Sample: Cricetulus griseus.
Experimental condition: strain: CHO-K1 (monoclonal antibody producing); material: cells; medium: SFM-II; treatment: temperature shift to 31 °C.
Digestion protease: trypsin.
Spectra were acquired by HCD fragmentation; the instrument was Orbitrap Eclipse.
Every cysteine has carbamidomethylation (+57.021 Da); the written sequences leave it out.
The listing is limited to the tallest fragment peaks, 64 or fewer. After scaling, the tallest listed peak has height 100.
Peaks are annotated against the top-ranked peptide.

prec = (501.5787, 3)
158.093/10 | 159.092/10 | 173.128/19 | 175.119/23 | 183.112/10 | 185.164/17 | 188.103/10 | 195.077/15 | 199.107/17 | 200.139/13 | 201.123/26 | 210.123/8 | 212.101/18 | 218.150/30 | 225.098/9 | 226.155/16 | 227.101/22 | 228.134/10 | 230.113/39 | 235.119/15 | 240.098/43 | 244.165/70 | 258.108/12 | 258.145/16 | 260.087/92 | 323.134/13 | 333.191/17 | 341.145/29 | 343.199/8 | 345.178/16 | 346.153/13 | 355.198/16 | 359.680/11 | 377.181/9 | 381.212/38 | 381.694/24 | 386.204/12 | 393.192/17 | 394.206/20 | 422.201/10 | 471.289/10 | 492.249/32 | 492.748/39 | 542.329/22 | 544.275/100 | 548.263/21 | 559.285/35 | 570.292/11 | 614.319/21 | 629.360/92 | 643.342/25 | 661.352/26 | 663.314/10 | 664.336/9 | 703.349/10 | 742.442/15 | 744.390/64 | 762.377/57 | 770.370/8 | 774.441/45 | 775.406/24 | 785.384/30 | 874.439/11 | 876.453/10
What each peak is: y2 333.191; y4 559.285; y6 785.384; y6 2+ 393.192; y9 2+ 570.292; b2 235.119; b6 2+ 359.680; b3-H2O 346.153; immonium W 159.092
Best hit: HPEPKEPEPEWK 90%
Formula: C69H99N17O21; Calculated mass: 1501.7201 Da; Precursor mass error: -3.9 ppm; Share of listed intensity explained: 10%; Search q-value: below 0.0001